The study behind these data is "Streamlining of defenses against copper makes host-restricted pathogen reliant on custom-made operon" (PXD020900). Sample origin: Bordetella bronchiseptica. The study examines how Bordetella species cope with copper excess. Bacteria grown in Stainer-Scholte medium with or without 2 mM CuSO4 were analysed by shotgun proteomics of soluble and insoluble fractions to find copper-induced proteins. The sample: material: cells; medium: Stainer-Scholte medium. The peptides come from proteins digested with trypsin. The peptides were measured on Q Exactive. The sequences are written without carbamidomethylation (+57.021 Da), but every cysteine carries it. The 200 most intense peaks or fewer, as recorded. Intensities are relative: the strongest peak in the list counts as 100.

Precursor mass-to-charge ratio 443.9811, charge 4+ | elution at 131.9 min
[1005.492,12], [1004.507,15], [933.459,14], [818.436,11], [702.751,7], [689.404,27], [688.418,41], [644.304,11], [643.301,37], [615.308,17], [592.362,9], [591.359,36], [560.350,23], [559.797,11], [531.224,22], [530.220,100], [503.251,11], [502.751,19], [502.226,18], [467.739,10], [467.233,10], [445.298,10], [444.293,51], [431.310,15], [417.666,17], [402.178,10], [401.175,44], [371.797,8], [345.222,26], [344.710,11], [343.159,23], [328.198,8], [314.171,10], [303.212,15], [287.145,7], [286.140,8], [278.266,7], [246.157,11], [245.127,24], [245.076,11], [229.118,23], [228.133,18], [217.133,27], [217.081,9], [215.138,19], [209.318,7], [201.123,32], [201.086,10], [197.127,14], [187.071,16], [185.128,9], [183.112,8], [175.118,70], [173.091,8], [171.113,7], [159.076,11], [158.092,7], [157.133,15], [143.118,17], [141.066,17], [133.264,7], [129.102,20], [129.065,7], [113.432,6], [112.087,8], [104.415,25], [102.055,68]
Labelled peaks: 102.055 is immonium E, 112.087 is immonium R-NH3, 158.092 is y1-NH3, 175.118 is y1, 228.133 is b3, 286.140 is internal GLD, 303.212 is y2, 314.171 is internal LAE, 343.159 is b4, 431.310 is y3, 467.233 is y7++, 467.739 is y7++ isotope, 502.751 is y8++, 503.251 is y8++ isotope, 560.350 is y4, 615.308 is y10-NH3++, 818.436 is y6, 933.459 is y7, 1004.507 is y8
Putative peptide: GGLDLAELADEEEKKR, confident, 99%
Modified residues: none
Elemental formula: C74H125N21O29
Mass error: +0.0 ppm
Matched intensity: 29%
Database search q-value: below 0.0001
Taxon: Bordetella bronchiseptica
Precursor neutral mass: 1771.895 Da
Probably mixed in: REDEIPFVVAR (3+), giving 246.157 is y2, 345.222 is y3, 401.175 is b3, 444.293 is y4, 530.220 is b4, 591.359 is y5, 643.301 is b5